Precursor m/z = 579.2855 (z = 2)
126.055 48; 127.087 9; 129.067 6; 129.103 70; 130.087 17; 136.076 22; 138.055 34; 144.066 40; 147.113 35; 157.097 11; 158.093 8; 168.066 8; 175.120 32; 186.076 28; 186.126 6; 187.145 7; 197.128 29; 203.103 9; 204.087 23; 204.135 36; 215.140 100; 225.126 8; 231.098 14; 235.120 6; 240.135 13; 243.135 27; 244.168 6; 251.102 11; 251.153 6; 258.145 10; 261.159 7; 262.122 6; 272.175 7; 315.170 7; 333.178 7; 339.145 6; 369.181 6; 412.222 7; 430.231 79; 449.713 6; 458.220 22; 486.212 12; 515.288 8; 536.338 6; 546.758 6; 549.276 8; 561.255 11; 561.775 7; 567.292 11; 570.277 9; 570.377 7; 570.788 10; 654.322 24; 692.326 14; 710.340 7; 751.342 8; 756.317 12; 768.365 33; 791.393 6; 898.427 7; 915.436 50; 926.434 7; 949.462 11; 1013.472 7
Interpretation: ELFNSHPEGK
Confidence in the match: 99%
Elemental formula: C51H76N14O17; Error: +4.5 ppm; Intensity explained: 54%; Species: Bombyx mori; Precursor neutral mass: 1156.556 Da; Order taken from the database: E1-L2
Peak labels:
ion	m/z
a2	215.140
y4	430.231
y1-H2O	129.103
y8	915.436
y2	204.135
y1	147.113
y7	768.365
b2	243.135
y6	654.322
y8^2	458.220
y1-NH3	130.087
internal FNSH	486.212
y5	567.292
p-H2O^2	570.277
b2-H2O	225.126
y7-NH3	751.342
y5-H2O	549.276
y3	333.178
y3-H2O	315.170
y4-H2O	412.222
internal LF	261.159
internal HP	235.120
internal FN	262.122
internal NSH	339.145
y2-H2O	186.126

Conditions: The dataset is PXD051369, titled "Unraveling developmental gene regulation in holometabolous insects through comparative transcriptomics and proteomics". The analysed material came from Bombyx mori. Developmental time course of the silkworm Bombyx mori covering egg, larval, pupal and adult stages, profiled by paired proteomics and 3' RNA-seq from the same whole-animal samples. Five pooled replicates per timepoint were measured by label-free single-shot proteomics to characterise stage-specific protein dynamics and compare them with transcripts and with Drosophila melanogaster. Sample conditions: material: whole animal; time: pupa, day 3 post-pupation; stage: pupa. Cleaved with trypsin. Acquisition details: instrument Orbitrap Exploris 480, fragmentation HCD.